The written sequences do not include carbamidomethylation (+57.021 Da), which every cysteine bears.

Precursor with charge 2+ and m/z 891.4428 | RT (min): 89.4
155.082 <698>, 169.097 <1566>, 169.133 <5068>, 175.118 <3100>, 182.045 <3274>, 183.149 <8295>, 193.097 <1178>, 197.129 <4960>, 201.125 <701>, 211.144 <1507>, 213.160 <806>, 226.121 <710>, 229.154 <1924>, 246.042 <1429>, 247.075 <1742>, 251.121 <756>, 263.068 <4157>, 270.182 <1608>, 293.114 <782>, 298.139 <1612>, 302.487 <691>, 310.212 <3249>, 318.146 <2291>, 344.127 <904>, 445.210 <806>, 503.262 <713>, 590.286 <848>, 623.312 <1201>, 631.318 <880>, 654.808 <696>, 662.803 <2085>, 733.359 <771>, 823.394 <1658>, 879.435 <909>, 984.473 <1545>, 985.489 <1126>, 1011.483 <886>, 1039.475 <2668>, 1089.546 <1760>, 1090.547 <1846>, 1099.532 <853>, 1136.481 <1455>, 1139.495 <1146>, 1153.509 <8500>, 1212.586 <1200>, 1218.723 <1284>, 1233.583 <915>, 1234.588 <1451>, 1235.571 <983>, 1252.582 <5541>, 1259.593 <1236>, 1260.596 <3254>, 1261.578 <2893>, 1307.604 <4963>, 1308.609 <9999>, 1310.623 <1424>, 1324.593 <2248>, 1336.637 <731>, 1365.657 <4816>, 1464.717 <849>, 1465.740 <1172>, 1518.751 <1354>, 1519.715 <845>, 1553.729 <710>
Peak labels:
1153.509,y(10)
1252.582,y(11)
1365.657,y(12)
1260.596,b(12)
310.212,int(PVL)
175.118,y(1)
1039.475,y(9)
318.146,b(3)
823.394,y(7)
1136.481,y(10)-NH3
1234.588,y(11)-H2O
623.312,y(5)
193.097,a(2)
1235.571,y(11)-NH3
1464.717,y(13)
1519.715,b(14)-NH3
Top hit: GYPVLVNSEAETEFAR (99%)
Modified residues: none | Theoretical neutral mass: 1780.8632 Da | Share of listed intensity explained: 32% | Backbone bonds with an ion: 9 of 15 | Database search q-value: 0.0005 | Protein match: Peptidase, M20D subfamily (Rmet_0021, Q1LSG9) | Protein positions: 333-348 | Taxon: Cupriavidus metallidurans | Measured neutral mass: 1780.871 Da | Order not shown by the fragments: G1-P3, S8-E9, A10-E11, E13-A15

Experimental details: The sample was obtained from Cupriavidus metallidurans CH34. Sample conditions: medium: Tris-buffered mineral salt medium with sodium gluconate. The protein sample was treated with trypsin for digestion. Fragmentation by HCD; spectra measured on Orbitrap Exploris 480.